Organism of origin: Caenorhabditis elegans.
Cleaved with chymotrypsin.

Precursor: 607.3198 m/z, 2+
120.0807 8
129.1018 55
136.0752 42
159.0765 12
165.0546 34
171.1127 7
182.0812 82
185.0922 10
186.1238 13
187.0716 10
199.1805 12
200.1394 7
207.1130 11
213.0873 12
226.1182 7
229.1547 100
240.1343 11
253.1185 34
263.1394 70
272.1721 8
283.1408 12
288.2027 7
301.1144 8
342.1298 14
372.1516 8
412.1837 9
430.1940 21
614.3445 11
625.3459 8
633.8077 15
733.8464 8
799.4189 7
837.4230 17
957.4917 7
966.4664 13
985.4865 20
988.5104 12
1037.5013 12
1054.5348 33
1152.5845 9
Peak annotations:
ion	m/z
y2	229.1547
b2	187.0716
b3	301.1144
b4	372.1516
b9	985.4865
a2	159.0765
a9	957.4917
Peptide call: GENAKKNGWPL, very strong
Mods: none
Calculated monoisotopic mass: 1212.6251 Da
Share of listed intensity explained: 21%
Species: Caenorhabditis elegans
Precursor neutral mass: 1212.625 Da
Order not fixed by the main ion series: G1-E2, K5-W9, P10-L11